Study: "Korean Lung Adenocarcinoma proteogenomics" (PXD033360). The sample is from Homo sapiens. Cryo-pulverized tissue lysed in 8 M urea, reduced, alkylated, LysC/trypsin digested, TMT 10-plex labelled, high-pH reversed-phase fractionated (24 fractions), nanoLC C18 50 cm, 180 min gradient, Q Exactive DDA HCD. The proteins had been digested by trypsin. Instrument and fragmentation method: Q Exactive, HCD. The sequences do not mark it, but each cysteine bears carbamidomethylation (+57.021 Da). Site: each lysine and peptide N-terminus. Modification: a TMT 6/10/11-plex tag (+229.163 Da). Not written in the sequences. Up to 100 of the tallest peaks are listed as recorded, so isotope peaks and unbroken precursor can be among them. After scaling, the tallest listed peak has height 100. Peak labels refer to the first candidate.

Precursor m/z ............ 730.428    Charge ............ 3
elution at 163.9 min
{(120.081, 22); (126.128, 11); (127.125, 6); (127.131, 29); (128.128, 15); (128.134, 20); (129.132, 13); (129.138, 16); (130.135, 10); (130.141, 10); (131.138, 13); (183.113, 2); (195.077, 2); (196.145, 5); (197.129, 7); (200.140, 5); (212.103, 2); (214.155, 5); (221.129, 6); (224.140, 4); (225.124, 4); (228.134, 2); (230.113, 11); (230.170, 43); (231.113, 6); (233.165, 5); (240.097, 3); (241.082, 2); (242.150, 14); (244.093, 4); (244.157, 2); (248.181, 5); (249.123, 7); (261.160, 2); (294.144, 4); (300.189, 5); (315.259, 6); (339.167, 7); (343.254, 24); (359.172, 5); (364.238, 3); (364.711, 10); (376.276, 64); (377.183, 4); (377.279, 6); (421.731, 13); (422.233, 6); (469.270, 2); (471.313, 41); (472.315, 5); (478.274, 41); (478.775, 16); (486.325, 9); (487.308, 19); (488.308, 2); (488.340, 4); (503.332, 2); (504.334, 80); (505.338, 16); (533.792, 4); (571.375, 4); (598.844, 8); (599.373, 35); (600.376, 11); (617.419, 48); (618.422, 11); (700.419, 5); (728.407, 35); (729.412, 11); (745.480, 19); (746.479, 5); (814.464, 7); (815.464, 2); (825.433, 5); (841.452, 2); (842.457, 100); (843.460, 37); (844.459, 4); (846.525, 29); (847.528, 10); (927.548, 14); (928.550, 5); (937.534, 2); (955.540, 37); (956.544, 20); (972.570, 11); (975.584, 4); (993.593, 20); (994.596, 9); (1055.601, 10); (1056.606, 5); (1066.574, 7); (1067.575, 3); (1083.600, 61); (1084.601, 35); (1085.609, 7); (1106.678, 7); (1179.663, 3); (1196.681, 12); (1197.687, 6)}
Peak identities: 376.276 = y1 +K, 504.334 = y2 +Q, 617.419 = y3 +L, 745.480 = y4 +Q, 846.525 = y5 +T, 993.593 = y6 +F, 1106.678 = y7 +I, 343.254 = b1 +L, 471.313 = b2 +Q, 599.373 = b3 +Q, 728.407 = b4 +E, 842.457 = b5 +N, 955.540 = b6 +L, 1083.600 = b7 +Q, 1196.681 = b8 +I, 486.325 = y2-H2O, 487.308 = y2-NH3, 244.157 = y2-NH3 2+, 975.584 = y6-H2O, 825.433 = b5-NH3, 937.534 = b6-H2O, 1066.574 = b7-NH3, 1179.663 = b8-NH3, 315.259 = a1, 571.375 = a3, 700.419 = a4, 814.464 = a5, 927.548 = a6, 1055.601 = a7, 200.140 = int. NL-CO, 212.103 = int. TQ-H2O, 214.155 = int. LQ-CO, 221.129 = int. FT-CO, 228.134 = int. NL, 230.113 = int. TQ, 231.113 = int. FT-H2O, 233.165 = int. IF-CO, 242.150 = int. LQ, 244.093 = int. EN, 249.123 = int. FT, 261.160 = int. IF, 359.172 = int. FTQ-H2O, 377.183 = int. FTQ, 120.081 = immonium F, 230.170 = intact tag, 126.128 = reporter, 127.125 = reporter, 127.131 = reporter, 128.128 = reporter, 128.134 = reporter, 129.132 = reporter, 129.138 = reporter, 130.135 = reporter, 130.141 = reporter, 131.138 = reporter, 377.279 = y1 isotope, 472.315 = b2 isotope, 488.308 = y2-NH3 isotope, 505.338 = y2 isotope, 600.376 = b3 isotope, 618.422 = y3 isotope, 729.412 = b4 isotope, 746.479 = y4 isotope, 815.464 = a5 isotope, 843.460 = b5 isotope, 844.459 = b5 2nd isotope, 847.528 = y5 isotope, 928.550 = a6 isotope, 956.544 = b6 isotope, 994.596 = y6 isotope, 1056.606 = a7 isotope, 1067.575 = b7-NH3 isotope, 1084.601 = b7 isotope, 1085.609 = b7 2nd isotope, 1197.687 = b8 isotope
ID: LQQENLQIFTQLQK - high
Formula: C93[13C]8H167N23[15N]2O28
Calculated monoisotopic mass: 2188.2621 Da
Share of listed intensity explained: 87%
Backbone bonds with an ion: 13 of 13
Protein match: Serine/threonine-protein kinase Nek9 (NEK9, Q8TD19)
Species: Homo sapiens
Precursor neutral mass: 2188.262 Da
Order taken from the database: none